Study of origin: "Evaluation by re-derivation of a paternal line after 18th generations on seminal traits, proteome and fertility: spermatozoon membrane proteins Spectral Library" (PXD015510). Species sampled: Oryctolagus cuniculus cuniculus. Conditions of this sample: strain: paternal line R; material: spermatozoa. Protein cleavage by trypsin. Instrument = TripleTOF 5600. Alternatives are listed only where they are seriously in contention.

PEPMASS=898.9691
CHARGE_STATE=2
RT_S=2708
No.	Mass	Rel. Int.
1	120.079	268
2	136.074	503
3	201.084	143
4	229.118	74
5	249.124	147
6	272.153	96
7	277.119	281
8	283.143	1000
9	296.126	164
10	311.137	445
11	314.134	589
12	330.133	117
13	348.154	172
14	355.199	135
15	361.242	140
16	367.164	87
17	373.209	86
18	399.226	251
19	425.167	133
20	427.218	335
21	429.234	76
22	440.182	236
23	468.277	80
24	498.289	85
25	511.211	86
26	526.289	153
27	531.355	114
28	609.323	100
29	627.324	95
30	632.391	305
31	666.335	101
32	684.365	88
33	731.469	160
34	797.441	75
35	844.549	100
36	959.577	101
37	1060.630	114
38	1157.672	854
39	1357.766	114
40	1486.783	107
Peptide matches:
- YFEAEPTDLVTGITIK: confident, 99%
Modifications: none
Formula: C83H129N17O27
Share of listed intensity explained: 81%
Cleavages seen: 11 of 15
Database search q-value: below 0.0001
Order taken from the database: Y1-F2, G12-I13, T14-K16
Peak identities: 283.14 (a2); 1157.67 (y11); 314.13 (internal-PTD); 136.07 (Y immonium); 311.14 (b2); 427.22 (internal-PTDL); 632.39 (y6); 277.12 (internal-FE); 120.08 (F immonium); 440.18 (b3); 348.15 (internal-FEA); 296.13 (internal-PTD-H2O); 731.47 (y7); 526.29 (internal-PTDLV); 249.12 (internal-FE-CO); 361.24 (y3); 531.36 (y5); 1060.63 (y10); 1357.77 (y13); 1486.78 (y14); 959.58 (y9); 844.55 (y8); 511.21 (b4); 373.21 (internal-TGIT); 429.23 (internal-TDLV); 229.12 (internal-DL)